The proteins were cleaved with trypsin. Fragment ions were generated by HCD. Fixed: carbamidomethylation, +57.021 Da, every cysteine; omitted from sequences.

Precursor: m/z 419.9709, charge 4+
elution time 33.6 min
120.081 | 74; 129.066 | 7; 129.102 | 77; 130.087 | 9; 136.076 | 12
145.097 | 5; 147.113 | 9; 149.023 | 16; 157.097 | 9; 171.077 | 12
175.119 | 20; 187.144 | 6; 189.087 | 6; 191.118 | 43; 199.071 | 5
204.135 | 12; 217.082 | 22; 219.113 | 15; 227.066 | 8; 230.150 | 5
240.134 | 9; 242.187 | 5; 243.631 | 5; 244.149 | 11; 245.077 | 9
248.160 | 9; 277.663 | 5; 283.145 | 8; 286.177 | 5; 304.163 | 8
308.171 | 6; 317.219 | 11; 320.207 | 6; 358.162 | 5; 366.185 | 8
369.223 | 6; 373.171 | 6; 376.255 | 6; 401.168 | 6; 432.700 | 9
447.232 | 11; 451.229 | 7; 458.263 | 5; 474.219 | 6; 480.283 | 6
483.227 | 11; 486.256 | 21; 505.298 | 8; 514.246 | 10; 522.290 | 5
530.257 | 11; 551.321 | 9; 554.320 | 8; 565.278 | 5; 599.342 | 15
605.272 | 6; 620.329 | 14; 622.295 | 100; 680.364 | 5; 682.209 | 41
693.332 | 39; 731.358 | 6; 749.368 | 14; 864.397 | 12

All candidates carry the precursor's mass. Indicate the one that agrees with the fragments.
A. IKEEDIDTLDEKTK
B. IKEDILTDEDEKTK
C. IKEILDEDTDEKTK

Option B. Matches (b and y ions) = 6 for A, 13 for B and 7 for C.

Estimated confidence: 99%
Marked peaks: 129.102 [y1-H2O+], 130.087 [y1-NH3+], 147.113 [y1+], 230.150 [y2-H2O+], 242.187 [b2+], 243.631 [b4++], 244.149 [y4-H2O++], 248.160 [y2+], 358.162 [internal-EDI], 366.185 [y6-H2O++], 373.171 [internal-KED], 376.255 [y3+], 432.700 [y7++], 458.263 [a4+], 474.219 [y8-H2O++], 483.227 [y8++], 486.256 [b4+], 505.298 [y4+], 599.342 [b5+], 620.329 [y5+], 731.358 [y6-H2O+], 749.368 [y6+], 864.397 [y7+]